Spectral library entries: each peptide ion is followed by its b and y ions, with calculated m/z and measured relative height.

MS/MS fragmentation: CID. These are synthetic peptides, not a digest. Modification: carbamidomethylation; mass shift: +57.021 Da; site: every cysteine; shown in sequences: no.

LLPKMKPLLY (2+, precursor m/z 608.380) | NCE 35
182.0812 4 y1
227.1754 5 b2
295.1652 3 y2
404.7593 14 b7++
446.7699 2 y7++
452.3231 1 b4
461.3013 1 b8++
495.2963 100 y8++
505.3021 4 y4
517.8434 10 b9++
551.8383 3 y9++
583.3636 2 b5
633.3970 2 y5
711.4586 2 b6
764.4375 9 y6
808.5114 9 b7
892.5325 1 y7
921.5954 2 b8
989.5853 13 y8
1034.6794 11 b9

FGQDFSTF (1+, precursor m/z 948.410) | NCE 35
267.1339 2 y2
333.1557 10 b3
448.1827 33 b4
501.2344 6 y4
595.2511 100 b5
616.2613 4 y5
682.2831 61 b6
744.3199 13 y6
783.3308 82 b7
801.3414 18 y7

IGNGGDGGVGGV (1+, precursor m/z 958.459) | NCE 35
342.1772 3 b4
388.2191 1 y5
399.1987 9 b5
445.2405 19 y6
514.2256 25 b6
571.2471 8 b7
617.2889 3 y8
628.2686 19 b8
727.3369 100 b9
784.3584 24 b10
788.3533 1 y10
841.3799 44 b11

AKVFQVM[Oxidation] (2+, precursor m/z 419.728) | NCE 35
166.0532 47 y1
200.1394 57 b2
265.1216 84 y2
299.2078 22 b3
337.2052 2 b6++
384.2097 2 y6++
393.1802 49 y3
446.2762 54 b4
540.2487 45 y4
574.3348 54 b5
639.3171 100 y5
673.4032 83 b6
767.4120 1 y6

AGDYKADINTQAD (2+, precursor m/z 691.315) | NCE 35
205.0819 2 y2
244.0928 2 b3
333.1405 5 y3
407.1561 5 b4
434.1881 8 y4
474.7247 2 b9++
525.2485 14 b10++
535.2511 8 b5
548.2311 21 y5
569.7724 6 y10++
589.2778 47 b11++
606.2882 12 b6
624.7964 100 b12++
627.2858 2 y11++
661.3151 10 y6
721.3151 15 b7
776.3421 4 y7
834.3992 54 b8
847.3792 8 y8
948.4421 24 b9
975.4742 5 y9
1049.4899 19 b10
1138.5375 2 y10
1177.5483 17 b11

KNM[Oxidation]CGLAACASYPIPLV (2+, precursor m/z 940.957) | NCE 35
328.2231 51 y3
441.3072 1 y4
538.3599 27 y5
672.2807 1 b12++
701.4232 9 y6
720.3168 9 b6
777.3491 12 b14++
788.4553 3 y7
791.3539 11 b7
825.8755 5 b15++
859.4924 5 y8
862.3910 13 b8
882.4175 35 b16++
1019.5230 8 y9
1022.4216 8 b9
1090.5602 8 y10
1093.4587 10 b10
1161.5973 5 y11
1180.4907 11 b11
1343.5541 51 b12
1491.7334 1 y14
1553.6909 100 b14

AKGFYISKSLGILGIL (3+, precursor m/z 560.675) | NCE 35
302.2074 3 y3
415.2915 8 y4
548.3135 7 b10++
585.3970 3 y6
633.3663 28 b12++
680.3766 3 b6
689.9083 19 b13++
718.4190 60 b14++
774.9611 100 b15++